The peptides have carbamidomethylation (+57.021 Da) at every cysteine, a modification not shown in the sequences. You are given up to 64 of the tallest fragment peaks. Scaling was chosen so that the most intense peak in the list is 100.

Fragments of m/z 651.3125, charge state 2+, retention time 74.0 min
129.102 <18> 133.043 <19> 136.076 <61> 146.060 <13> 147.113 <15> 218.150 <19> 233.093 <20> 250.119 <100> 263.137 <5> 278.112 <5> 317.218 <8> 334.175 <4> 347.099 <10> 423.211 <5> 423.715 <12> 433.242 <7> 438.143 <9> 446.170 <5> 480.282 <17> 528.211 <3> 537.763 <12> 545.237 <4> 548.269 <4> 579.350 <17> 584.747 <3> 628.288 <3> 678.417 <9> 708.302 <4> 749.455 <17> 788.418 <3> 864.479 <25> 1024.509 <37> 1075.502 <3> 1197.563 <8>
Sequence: NYCDAVVYVAK (99%)
Modifications: only the fixed ones; Share of listed intensity explained: 81%; Cleavages seen: 9 of 10; Source protein: UPF0376 protein F10G2.1 (F10G2.1, Q22957); Measured neutral mass: 1300.610 Da
Assigned peaks: 129.102 (y1-H2O); 133.043 (imm C(cam)); 136.076 (imm Y); 147.113 (y1); 218.150 (y2); 250.119 (a2); 263.137 (internal VY); 278.112 (b2); 317.218 (y3); 334.175 (internal YVA); 347.099 (internal CDA); 433.242 (internal AVVY); 438.143 (b3); 446.170 (internal CDAV); 480.282 (y4); 579.350 (y5); 678.417 (y6); 749.455 (y7); 864.479 (y8); 1024.509 (y9)

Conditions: The sample material stems from Caenorhabditis elegans. Sample conditions: material: whole worms; extract: tryptic digest of worm lysate. The digest was prepared with trypsin. Source instrument: Q Exactive.